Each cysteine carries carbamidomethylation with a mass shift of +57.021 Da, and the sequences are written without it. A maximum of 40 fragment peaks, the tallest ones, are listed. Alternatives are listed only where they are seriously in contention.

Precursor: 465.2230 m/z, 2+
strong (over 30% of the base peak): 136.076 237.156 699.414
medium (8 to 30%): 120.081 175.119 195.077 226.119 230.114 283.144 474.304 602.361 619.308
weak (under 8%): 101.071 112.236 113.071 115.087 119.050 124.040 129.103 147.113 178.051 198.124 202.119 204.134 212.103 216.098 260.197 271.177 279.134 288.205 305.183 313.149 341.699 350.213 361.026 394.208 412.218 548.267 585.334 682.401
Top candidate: YFAENTGK (secure, 99%)
Modifications: none | Matched intensity: 26% | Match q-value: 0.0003 | Source protein: ATP-dependent Clp protease proteolytic subunit (clpP, S6A8C4)
Fragment annotation:
120.081: immonium F
129.103: y1-H2O
136.076: immonium Y
147.113: y1
204.134: y2
283.144: a2
305.183: y3
548.267: y5
619.308: y6

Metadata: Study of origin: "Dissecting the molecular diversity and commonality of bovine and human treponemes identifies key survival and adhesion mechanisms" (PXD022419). Sample conditions: organism: Treponema pedis; material: cell pellet. Protease: trypsin. Tandem mass spectra were obtained on Q Exactive.